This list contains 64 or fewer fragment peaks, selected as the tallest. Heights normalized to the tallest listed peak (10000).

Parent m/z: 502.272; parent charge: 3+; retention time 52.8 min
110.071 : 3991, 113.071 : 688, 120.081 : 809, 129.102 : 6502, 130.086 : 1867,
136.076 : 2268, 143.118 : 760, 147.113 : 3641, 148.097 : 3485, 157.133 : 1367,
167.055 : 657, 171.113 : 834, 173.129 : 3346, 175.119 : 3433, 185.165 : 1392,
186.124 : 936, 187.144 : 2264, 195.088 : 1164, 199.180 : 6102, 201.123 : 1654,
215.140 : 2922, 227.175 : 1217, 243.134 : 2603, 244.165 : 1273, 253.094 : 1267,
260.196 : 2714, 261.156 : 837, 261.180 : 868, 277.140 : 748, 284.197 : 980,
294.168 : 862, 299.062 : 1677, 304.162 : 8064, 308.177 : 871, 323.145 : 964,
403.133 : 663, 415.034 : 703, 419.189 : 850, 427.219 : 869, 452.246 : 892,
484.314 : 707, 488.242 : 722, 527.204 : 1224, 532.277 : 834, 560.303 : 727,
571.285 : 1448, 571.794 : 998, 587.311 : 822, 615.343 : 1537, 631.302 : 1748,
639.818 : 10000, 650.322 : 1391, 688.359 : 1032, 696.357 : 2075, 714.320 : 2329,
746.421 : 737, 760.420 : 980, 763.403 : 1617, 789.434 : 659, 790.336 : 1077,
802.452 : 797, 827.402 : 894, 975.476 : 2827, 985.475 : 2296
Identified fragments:
y10 2+ 639.818
y2 304.162
a2 199.180
imm H 110.071
y1 175.119
y8 985.475
y11 2+ 696.357
y10-NH3 2+ 631.302
y9 2+ 571.285
b2 227.175
y3 419.189
y4 532.277
Peptide call: LIHRPNNQLDER
Probability correct: 99%
Elemental formula: C63H105N23O20
Backbone bonds with an ion: 8 of 11
Neutral mass: 1503.794 Da
Residues whose order the peaks leave open: P5-Q8

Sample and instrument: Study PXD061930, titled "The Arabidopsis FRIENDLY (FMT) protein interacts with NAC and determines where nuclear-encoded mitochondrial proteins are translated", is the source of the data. Sample origin: Arabidopsis thaliana. Proteolysis was carried out with trypsin. Measurements were performed with Q Exactive Plus as the instrument.